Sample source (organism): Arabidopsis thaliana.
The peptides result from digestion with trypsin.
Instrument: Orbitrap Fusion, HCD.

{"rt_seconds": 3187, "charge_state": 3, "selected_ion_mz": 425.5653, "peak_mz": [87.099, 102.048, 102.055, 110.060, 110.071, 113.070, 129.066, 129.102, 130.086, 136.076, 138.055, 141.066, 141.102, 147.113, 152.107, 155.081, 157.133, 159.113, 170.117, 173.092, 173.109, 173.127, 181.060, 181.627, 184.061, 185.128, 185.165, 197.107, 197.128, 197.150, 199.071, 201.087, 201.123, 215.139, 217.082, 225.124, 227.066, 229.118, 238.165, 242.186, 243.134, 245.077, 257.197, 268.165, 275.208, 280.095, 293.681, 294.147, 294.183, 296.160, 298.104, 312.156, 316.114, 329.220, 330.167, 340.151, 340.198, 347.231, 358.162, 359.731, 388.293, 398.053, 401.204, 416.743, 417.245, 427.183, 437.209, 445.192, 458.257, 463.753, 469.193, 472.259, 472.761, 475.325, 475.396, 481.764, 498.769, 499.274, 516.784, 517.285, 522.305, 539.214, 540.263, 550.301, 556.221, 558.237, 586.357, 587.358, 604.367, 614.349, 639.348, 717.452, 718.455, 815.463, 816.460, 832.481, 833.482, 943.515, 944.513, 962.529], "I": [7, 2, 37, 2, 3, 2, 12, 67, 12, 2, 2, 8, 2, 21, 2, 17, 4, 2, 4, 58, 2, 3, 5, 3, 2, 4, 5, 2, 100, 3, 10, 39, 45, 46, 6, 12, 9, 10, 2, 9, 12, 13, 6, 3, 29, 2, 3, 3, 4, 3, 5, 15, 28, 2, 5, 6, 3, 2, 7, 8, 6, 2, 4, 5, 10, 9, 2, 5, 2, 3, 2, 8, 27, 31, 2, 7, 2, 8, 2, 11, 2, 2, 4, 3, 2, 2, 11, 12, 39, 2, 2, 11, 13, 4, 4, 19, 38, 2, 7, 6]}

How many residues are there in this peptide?
11 amino acid residues.

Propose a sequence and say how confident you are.
ELAEDIESLKK, probability 0.99

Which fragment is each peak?
a1 102.055; y1-H2O 129.102; y1-NH3 130.086; y1 147.113; a2 215.139; b2-H2O 225.124; y4^2 238.165; b2 243.134; y2-H2O 257.197; y2 275.208; y5-H2O^2 293.681; b3-H2O 296.160; internal-AED-H2O 298.104; internal-IES-H2O 312.156; internal-AED 316.114; internal-SLK 329.220; internal-IES 330.167; internal-EDI-H2O 340.151; internal-EDI 358.162; y3 388.293; y7^2 416.743; internal-DIES 445.192; y8-H2O^2 472.259; y4 475.325; y9^2 516.784; b5 558.237; y5-H2O 586.357; y5 604.367; y6 717.452; y7 832.481; y8-H2O 943.515

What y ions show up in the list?
y1, y2, y3, y4, y5, y6, y7 and y9.

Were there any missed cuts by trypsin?
1 left uncut: after K10.

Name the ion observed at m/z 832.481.
The ion y7 accounts for m/z 832.481: the last 7 residues (DIESLKK), charge 1+.

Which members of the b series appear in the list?
b2 and b5.